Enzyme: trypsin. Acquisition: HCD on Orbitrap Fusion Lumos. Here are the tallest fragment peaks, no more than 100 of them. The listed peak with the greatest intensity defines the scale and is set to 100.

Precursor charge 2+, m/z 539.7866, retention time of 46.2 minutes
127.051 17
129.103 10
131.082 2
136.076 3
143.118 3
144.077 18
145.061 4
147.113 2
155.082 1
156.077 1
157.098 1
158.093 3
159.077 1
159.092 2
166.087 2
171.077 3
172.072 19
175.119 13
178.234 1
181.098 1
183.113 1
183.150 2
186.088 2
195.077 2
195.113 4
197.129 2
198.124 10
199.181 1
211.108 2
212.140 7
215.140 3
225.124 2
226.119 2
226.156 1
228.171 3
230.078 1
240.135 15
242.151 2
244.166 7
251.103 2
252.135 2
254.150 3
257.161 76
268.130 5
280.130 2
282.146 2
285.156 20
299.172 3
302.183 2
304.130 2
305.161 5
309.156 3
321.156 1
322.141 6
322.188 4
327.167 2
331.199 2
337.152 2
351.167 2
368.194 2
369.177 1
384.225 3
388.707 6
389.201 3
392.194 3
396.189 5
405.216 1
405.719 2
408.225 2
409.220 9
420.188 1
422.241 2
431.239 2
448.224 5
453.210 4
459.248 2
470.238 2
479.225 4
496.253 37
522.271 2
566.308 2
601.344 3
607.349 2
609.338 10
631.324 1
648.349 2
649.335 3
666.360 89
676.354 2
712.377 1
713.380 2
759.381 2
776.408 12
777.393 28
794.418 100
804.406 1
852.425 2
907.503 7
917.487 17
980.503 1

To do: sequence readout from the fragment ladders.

Charge 2+ and m/z 539.7866 put the neutral mass of the precursor at 1077.559 Da.

y series | from C-terminus | start H2O + H+ (19.018):
y1 175.119: +156.101 = R
y2 322.188: +147.069 = F
y3 409.220: +87.032 = S
y4 496.253: +87.033 = S
y5 609.338: +113.085 = L/I
y6 666.360: +57.022 = G
y7 794.418: +128.058 = Q
y8 907.503: +113.085 = L/I
Gap from the last y ion to MH+: 171.06 = N with the terminal +57.02

For the b series, read from the N-terminus and start from a proton (1.007):
b1 172.072: +171.065 = N with the terminal +57.02
b2 285.156: +113.084 = L/I
b4 470.238: +185.082 = a gap, perhaps A + N, or G + Q

Matched peptide: (+57.02)-NLQGISSFR. Calculated mass: 1077.557 Da. Note that the steps do not separate L from I.

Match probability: 85%
Labelled peaks:
175.119,y1 +R
322.188,y2 +F
409.220,y3 +S
496.253,y4 +S
609.338,y5 +I
666.360,y6 +G
794.418,y7 +Q
907.503,y8 +L
172.072,b1 +(+57.02)-N
285.156,b2 +L
470.238,b4 +QG
158.093,y1-NH3
305.161,y2-NH3
392.194,y3-NH3
479.225,y4-NH3
648.349,y6-H2O
649.335,y6-NH3
776.408,y7-H2O
777.393,y7-NH3
388.707,y7-H2O^2+
389.201,y7-NH3^2+
268.130,b2-NH3
396.189,b3-NH3
453.210,b4-NH3
144.077,a1
257.161,a2
186.088,internal-QG
242.151,internal-LQ
299.172,internal-LQG
304.130,internal-SSF-H2O
322.141,internal-SSF